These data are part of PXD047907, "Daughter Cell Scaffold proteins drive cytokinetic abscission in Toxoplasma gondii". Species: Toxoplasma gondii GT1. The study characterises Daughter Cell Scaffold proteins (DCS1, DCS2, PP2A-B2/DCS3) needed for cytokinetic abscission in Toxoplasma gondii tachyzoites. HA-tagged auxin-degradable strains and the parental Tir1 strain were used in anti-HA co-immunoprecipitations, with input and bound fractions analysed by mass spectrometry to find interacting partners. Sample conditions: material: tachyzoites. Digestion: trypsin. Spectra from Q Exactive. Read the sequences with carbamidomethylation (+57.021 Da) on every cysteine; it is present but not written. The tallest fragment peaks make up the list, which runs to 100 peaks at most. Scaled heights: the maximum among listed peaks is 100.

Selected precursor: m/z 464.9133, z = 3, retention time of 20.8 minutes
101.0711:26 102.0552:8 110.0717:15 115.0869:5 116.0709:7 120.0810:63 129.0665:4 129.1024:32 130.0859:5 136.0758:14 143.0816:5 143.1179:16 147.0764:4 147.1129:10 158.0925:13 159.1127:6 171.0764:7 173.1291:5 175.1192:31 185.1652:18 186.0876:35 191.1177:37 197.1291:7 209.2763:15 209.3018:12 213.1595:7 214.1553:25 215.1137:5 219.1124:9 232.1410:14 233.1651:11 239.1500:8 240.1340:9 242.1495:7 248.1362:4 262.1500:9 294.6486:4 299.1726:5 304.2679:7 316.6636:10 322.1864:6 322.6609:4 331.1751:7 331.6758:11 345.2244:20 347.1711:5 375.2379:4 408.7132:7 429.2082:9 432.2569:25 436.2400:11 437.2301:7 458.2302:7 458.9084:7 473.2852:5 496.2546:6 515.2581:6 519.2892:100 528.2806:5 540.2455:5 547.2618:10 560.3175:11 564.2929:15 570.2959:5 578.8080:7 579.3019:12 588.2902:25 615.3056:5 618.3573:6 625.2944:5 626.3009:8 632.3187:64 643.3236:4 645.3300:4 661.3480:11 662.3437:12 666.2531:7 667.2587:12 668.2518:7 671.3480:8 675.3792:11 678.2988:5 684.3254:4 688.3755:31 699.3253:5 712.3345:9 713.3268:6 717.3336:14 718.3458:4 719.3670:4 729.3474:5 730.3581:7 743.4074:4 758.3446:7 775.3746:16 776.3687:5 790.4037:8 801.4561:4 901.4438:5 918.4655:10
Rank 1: AFQKQDGVSSLGR - 99%
Elemental formula: C59H97N19O20
Theoretical neutral mass: 1391.7157 Da
Explained intensity: 38%
Bonds covered: 12 of 12
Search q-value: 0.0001
Precursor neutral mass: 1391.718 Da
Assigned peaks:
- imm. Q, 101.0711
- imm. F, 120.0810
- y1-NH3+, 158.0925
- y1+, 175.1192
- a2+, 191.1177
- y2-NH3+, 215.1137
- b2+, 219.1124
- y2+, 232.1410
- y3+, 345.2244
- b3+, 347.1711
- b8-NH3++, 429.2082
- y4+, 432.2569
- precursor-H2O+++, 458.9084
- y5+, 519.2892
- y11-H2O++, 578.8080
- y11-NH3++, 579.3019
- y6+, 618.3573
- y12++, 661.3480
- y7+, 675.3792
- b6+, 718.3458
- b7-NH3+, 758.3446
- b7+, 775.3746
- y8+, 790.4037
- y9-NH3+, 901.4438
- y9+, 918.4655